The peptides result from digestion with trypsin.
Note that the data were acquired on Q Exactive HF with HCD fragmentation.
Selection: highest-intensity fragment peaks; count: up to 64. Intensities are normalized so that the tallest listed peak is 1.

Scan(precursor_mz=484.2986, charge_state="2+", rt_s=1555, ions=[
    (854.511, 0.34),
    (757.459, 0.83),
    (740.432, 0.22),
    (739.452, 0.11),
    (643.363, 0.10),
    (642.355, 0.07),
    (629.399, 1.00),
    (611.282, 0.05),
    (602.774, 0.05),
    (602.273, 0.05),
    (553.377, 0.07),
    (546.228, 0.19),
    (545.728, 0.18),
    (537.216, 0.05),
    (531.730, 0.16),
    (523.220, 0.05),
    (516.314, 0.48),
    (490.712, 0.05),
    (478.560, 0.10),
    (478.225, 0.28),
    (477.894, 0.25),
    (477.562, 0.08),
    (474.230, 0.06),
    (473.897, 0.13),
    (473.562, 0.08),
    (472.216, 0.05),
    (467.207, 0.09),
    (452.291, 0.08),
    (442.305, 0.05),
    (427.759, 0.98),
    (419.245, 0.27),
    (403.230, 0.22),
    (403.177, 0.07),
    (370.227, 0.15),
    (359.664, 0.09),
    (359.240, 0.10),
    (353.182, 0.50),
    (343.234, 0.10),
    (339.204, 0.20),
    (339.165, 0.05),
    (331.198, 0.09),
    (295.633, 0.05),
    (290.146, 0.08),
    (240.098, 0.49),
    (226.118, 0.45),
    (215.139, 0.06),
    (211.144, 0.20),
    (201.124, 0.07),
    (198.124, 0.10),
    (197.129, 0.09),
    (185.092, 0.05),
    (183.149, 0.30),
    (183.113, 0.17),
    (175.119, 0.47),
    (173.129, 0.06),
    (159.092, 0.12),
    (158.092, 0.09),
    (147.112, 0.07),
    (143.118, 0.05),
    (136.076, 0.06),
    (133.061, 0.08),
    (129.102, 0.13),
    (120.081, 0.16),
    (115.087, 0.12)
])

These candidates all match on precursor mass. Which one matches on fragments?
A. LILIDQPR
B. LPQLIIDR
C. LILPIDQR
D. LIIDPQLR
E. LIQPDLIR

B - LPQLIIDR. Matched b and y ions by option: 3 for A, 11 for B, 3 for C, 3 for D and 5 for E.

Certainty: 99%
Peak assignments: {"158.092": "y1-NH3+", "175.119": "y1+", "183.149": "a2+", "198.124": "int PQ-CO", "211.144": "b2+", "226.118": "int PQ", "290.146": "y2+", "339.204": "b3+", "370.227": "y6-H2O++", "403.230": "y3+", "419.245": "y7-NH3++", "427.759": "y7++", "452.291": "b4+", "516.314": "y4+", "629.399": "y5+", "739.452": "y6-H2O+", "740.432": "y6-NH3+", "757.459": "y6+", "854.511": "y7+"}